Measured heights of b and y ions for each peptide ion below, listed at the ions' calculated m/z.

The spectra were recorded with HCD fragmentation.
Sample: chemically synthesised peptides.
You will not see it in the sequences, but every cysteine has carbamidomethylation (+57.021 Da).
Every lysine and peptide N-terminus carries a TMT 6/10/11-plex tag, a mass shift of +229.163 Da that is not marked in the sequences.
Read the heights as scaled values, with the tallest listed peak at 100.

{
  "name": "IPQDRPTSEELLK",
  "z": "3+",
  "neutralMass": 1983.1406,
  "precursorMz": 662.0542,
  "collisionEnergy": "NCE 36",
  "mz_array": [343.254, 376.276, 420.250, 489.360, 568.366, 602.444, 627.338, 651.385, 683.393, 691.859, 731.486, 748.401, 804.943, 821.454, 860.529, 947.561, 1145.661],
  "intensity_array": [38, 16, 12, 10, 3, 9, 5, 22, 11, 9, 7, 5, 6, 100, 3, 4, 9],
  "label": ["b1", "y1", "b5++", "y2", "b3", "y3", "b9++", "y9++", "b4", "b10++", "y4", "b11++", "b12++", "y12++", "y5", "y6", "y8"]
}

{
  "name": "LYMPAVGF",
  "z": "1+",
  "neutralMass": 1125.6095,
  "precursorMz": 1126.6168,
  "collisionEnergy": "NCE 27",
  "mz_array": [322.176, 343.254, 490.266, 506.318, 621.307, 637.358, 734.411, 805.448, 904.516, 961.538],
  "intensity_array": [3, 15, 16, 39, 4, 100, 2, 26, 49, 9],
  "label": ["y3", "b1", "y5", "b2", "y6", "b3", "b4", "b5", "b6", "b7"]
}

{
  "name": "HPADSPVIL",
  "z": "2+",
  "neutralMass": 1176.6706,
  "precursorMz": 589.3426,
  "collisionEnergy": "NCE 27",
  "mz_array": [245.186, 367.229, 369.193, 417.719, 441.307, 467.253, 523.795, 535.319, 650.346, 737.378, 933.499, 1046.583],
  "intensity_array": [15, 5, 9, 28, 4, 100, 26, 1, 5, 11, 26, 1],
  "label": ["y2", "b1", "b5++", "b6++", "y4", "b7++", "b8++", "b3", "b4", "b5", "b7", "b8"]
}

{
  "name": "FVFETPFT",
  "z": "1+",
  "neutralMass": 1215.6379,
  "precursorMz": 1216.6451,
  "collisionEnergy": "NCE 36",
  "mz_array": [267.134, 364.187, 377.239, 465.234, 476.307, 623.375, 752.418, 853.466],
  "intensity_array": [3, 5, 100, 2, 78, 43, 56, 11],
  "label": ["y2", "y3", "b1", "y4", "b2", "b3", "b4", "b5"]
}

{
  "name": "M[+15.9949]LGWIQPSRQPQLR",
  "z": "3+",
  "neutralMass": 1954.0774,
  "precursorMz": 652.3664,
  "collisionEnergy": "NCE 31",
  "mz_array": [175.119, 288.203, 377.206, 399.241, 490.290, 491.283, 513.314, 547.311, 555.312, 611.854, 641.373, 657.863, 704.894, 721.892, 733.390, 789.947, 834.448, 846.474, 890.990, 974.533, 981.559],
  "intensity_array": [83, 9, 16, 4, 10, 16, 21, 22, 8, 6, 29, 13, 8, 10, 100, 56, 21, 34, 35, 18, 9],
  "label": ["y1", "y2", "b1", "y6++", "b2", "y8++", "y4", "b3", "y9++", "y10++", "y5", "b9++", "y11++", "b10++", "b4", "y13++", "b12++", "b5", "b13++", "b6", "y8"]
}